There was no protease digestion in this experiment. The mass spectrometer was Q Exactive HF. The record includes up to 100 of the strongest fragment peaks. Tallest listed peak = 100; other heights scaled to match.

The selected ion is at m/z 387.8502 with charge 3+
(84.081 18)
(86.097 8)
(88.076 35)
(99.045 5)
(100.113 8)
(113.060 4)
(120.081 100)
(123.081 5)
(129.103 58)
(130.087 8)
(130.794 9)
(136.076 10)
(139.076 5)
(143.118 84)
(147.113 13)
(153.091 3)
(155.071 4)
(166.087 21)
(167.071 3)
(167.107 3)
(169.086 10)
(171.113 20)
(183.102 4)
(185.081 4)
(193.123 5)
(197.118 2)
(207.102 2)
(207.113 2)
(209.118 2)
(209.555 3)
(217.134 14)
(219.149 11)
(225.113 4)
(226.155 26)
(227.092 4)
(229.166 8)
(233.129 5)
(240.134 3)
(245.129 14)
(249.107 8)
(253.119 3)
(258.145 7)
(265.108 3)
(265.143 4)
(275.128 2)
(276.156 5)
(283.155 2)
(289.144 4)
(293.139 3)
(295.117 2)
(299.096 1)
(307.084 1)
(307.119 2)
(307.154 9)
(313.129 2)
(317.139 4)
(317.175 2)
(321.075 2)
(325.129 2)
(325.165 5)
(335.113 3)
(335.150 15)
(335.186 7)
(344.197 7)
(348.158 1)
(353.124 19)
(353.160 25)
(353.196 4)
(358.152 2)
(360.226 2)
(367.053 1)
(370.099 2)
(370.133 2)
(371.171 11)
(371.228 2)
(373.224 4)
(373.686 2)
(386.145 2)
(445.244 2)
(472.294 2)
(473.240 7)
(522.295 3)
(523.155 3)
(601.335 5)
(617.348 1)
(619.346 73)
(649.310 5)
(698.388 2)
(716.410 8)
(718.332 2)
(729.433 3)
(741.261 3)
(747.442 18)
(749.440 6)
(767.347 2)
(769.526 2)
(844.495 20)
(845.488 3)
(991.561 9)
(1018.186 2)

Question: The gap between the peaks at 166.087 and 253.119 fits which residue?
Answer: Difference 87.032, in line with serine (S) (residue mass 87.032).

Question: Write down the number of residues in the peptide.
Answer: 9 residues long.

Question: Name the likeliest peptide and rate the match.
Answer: {"KYHGYPYSF": 0.98}

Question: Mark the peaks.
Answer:
  84.081 Imm-K-NH3
  120.081 Imm-F
  136.076 Imm-Y
  166.087 y1
  253.119 y2
  373.686 b6 2+
  649.310 b5